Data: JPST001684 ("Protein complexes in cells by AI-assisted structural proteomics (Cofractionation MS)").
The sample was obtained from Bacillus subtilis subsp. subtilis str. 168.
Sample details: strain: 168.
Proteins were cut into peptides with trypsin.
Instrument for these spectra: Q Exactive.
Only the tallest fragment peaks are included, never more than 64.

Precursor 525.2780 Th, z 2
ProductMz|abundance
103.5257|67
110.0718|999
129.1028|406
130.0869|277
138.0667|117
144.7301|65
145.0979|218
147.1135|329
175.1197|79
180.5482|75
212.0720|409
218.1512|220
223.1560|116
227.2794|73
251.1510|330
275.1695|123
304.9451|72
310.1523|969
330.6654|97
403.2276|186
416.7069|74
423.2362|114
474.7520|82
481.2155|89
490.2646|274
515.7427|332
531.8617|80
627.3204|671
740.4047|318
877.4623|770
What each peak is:
  147.11 y1
  218.15 y2
  403.23 y4
  490.26 y5
  627.32 y6
  740.40 y7
  877.46 y8
  474.75 y9^2
  310.15 b3
  423.24 b4
  416.71 b8^2
  129.10 y1-18
  130.09 y1-17
  145.10 a2
  223.16 internal HL-28
  251.15 internal HL
  110.07 Imm-H
Putative IDs:
1. TAHLHSANAK (0.99)
Modified residues: none
Chemical formula: C44H72N16O14
Theoretical neutral mass: 1048.5414 Da
Mass error: +0.1 ppm
Explained intensity: 79%
Bond coverage: 8 of 9
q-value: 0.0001
From protein: Thioredoxin-like protein YdbP (ydbP, P96611)
Protein positions: 83-92
Species: Bacillus subtilis